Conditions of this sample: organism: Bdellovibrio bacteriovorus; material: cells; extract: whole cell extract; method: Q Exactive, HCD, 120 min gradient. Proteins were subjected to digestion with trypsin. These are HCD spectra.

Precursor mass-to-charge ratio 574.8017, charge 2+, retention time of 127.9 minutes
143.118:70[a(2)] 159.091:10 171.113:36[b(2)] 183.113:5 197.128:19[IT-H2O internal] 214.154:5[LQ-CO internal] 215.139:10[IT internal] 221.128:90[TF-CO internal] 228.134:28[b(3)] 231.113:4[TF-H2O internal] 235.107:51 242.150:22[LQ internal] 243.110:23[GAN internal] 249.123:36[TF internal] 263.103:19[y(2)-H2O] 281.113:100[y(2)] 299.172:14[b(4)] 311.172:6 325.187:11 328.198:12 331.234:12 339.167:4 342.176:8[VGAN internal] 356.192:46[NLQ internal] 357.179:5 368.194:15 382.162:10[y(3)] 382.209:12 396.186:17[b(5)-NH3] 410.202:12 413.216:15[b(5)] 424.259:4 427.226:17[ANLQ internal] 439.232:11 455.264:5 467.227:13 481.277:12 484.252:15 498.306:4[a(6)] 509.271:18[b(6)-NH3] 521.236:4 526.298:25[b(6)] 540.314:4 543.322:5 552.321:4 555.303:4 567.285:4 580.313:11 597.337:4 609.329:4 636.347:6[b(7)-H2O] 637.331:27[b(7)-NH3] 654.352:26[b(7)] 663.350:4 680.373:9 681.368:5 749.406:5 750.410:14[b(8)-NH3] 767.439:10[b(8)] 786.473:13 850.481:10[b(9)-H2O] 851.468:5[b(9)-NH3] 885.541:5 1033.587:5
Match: AVGANLQITFD
Conf.: high, 99%
PTMs: none
Molecular formula: C51H81N13O17
Theoretical neutral mass: 1147.5873 Da
Intensity explained: 71%
Bonds covered: 8 of 10